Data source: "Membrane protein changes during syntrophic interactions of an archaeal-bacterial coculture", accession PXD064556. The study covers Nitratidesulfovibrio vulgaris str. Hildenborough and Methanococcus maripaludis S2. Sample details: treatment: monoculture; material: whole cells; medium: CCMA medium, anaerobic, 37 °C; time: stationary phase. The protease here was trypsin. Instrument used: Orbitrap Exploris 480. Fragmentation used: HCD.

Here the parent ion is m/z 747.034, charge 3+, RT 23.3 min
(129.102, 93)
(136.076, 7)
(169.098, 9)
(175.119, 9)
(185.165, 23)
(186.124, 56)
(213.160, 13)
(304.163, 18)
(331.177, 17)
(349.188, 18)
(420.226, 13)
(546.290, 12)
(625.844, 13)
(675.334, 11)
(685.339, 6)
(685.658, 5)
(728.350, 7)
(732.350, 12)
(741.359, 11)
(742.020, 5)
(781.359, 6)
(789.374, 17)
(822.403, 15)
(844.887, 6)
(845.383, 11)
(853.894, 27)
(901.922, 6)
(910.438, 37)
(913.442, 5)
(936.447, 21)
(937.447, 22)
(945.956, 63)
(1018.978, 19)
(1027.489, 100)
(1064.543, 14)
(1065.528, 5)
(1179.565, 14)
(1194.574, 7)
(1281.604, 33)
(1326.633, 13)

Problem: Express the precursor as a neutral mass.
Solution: 2238.080 Da [(m/z − 1.00728) × 3].

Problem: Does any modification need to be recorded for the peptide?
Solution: Negative.

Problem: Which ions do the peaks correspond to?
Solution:
m/z 175.119: y1
m/z 304.163: y2
m/z 546.290: y4
m/z 675.334: y5
m/z 822.403: y6
m/z 936.447: y7
m/z 1064.543: y8
m/z 1179.565: y9
m/z 1326.633: y10
m/z 732.350: y11^2+
m/z 789.374: y12^2+
m/z 853.894: y13^2+
m/z 910.438: y14^2+
m/z 945.956: y15^2+
m/z 1027.489: y16^2+
m/z 186.124: b2
m/z 349.188: b3
m/z 420.226: b4
m/z 844.887: y13-H2O^2+
m/z 845.383: y13-NH3^2+
m/z 901.922: y14-NH3^2+
m/z 937.447: y15-NH3^2+
m/z 1018.978: y16-NH3^2+
m/z 169.098: b2-NH3
m/z 331.177: b3-H2O
m/z 741.359: precursor-NH3^3+
m/z 136.076: immonium Y

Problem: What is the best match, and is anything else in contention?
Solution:
1. GKYAIENHFDKNFELEER [0.99]

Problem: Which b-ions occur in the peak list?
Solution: b2, b3 and b4.